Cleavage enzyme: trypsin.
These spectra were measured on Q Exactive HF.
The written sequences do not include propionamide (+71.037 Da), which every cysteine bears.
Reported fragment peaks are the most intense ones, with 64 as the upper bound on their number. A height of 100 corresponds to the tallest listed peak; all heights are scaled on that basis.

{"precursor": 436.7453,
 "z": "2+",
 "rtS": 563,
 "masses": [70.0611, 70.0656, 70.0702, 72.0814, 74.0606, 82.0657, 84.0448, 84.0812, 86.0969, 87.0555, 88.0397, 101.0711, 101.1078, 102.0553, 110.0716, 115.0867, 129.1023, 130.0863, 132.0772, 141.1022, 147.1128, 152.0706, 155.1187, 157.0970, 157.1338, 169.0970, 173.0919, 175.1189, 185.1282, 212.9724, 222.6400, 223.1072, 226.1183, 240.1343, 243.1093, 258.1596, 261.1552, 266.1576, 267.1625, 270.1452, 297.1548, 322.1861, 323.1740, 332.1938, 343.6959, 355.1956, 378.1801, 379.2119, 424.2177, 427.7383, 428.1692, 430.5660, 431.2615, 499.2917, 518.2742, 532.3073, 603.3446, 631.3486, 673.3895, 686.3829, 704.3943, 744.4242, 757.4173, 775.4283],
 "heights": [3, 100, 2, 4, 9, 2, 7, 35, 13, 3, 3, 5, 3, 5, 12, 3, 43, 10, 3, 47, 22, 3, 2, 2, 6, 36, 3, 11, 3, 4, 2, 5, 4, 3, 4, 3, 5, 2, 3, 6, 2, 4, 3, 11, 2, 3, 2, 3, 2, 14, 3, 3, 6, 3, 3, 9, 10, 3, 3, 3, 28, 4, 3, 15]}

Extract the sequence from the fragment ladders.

Precursor m/z 436.7453 at 2+ works out to 871.476 Da neutral mass.

In the y series, reading runs from the C-terminus and begins at water plus a proton (19.018):
y1 147.1128: +128.0950 = K
y3 332.1938: +185.0810 = a gap (could be A + N, or G + Q, in either order)
y4 431.2615: +99.0677 = V
y5 532.3073: +101.0458 = T
y6 603.3446: +71.0373 = A
y7 704.3943: +101.0497 = T
y8 775.4283: +71.0340 = A
Step from the last y ion to MH+: 97.06 = P

b ions, from the N-terminus, starting at a proton (1.007):
b2 169.0970: +168.0897 = a gap (could be A + P, in either order)
b3 270.1452: +101.0482 = T

Partial sequence: PATATV{185.0810}K.

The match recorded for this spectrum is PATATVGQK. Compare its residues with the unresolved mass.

The gap of 185.0810 is GQ, calculated 185.080.
Calculated mass 871.476 Da; observed 871.476 Da.

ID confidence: 99%
Peak assignments:
70.0656,imm P
141.1022,a2
129.1023,y1-H2O
169.0970,b2
84.0812,imm K-NH3
704.3943,y7
147.1128,y1
775.4283,y8
427.7383,precursor-H2O²⁺
332.1938,y3
130.0863,y1-NH3
603.3446,y6
74.0606,imm T
532.3073,y5
84.0448,imm Q-NH3
270.1452,b3
431.2615,y4
101.0711,imm Q
72.0814,imm V
173.0919,internal AT
101.1078,imm K
323.1740,b4-H2O
686.3829,y7-H2O
757.4173,y8-H2O
379.2119,y8-H2O²⁺
343.6959,y7-H2O²⁺
157.0970,internal VG
424.2177,b5-H2O